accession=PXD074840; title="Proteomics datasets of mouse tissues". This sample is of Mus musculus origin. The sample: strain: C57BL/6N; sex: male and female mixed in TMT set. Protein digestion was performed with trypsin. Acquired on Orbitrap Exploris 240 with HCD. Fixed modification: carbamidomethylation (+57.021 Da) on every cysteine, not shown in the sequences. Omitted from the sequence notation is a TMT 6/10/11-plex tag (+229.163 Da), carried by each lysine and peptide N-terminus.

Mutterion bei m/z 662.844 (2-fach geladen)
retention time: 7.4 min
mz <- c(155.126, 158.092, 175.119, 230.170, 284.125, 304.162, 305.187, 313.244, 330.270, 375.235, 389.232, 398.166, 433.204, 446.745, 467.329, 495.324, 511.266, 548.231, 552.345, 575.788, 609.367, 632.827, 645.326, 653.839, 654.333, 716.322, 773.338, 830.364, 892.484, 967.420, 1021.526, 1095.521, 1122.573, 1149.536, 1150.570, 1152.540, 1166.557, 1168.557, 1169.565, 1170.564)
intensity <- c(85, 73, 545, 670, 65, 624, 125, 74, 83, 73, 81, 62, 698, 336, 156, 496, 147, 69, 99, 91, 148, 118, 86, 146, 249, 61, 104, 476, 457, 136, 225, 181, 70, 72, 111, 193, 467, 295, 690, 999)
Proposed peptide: HPNSVQEER
Match confidence: likely
Next best: none found
Observed mass: 1323.673 Da
Explained peaks:
* 158.092 = y1-NH3
* 175.119 = y1
* 230.170 = whole tag
* 304.162 = y2
* 433.204 = y3
* 446.745 = b6++
* 511.266 = b7++
* 575.788 = b8++
* 653.839 = precursor-H2O++
* 654.333 = precursor-NH3++
* 892.484 = b6
* 1021.526 = b7
* 1122.573 = a8
* 1150.570 = b8